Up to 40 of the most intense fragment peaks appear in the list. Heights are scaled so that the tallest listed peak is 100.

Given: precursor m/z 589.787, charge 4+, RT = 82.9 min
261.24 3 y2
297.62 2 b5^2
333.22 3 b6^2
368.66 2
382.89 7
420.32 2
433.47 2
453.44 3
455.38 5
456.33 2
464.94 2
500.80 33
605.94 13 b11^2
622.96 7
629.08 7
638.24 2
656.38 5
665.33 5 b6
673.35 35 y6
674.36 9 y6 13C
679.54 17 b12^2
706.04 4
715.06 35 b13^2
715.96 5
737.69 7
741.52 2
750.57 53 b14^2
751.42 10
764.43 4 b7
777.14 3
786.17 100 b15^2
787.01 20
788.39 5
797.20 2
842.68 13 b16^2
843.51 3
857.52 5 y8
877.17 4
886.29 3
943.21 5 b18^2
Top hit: RHDGQAVTTEDFAAAISNPNNK (0.99)
Mods: none
Theoretical neutral mass: 2355.1203 Da
Matched intensity: 67%
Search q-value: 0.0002
Organism: Bdellovibrio bacteriovorus
Residues whose order the peaks leave open: R1-Q5, T8-D11, S17-N18, P19-N20, N21-K22

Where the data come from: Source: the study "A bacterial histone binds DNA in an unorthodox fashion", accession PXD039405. Sample conditions: organism: Bdellovibrio bacteriovorus; material: cells; extract: sucrose gradient top fraction (soluble cytosolic proteins); method: LTQ Orbitrap Velos, CID, 120 min stepped gradient. Enzymatic digestion was performed using trypsin. Which fragmentation method? CID. Fragment m/z values are accurate only to about 0.5.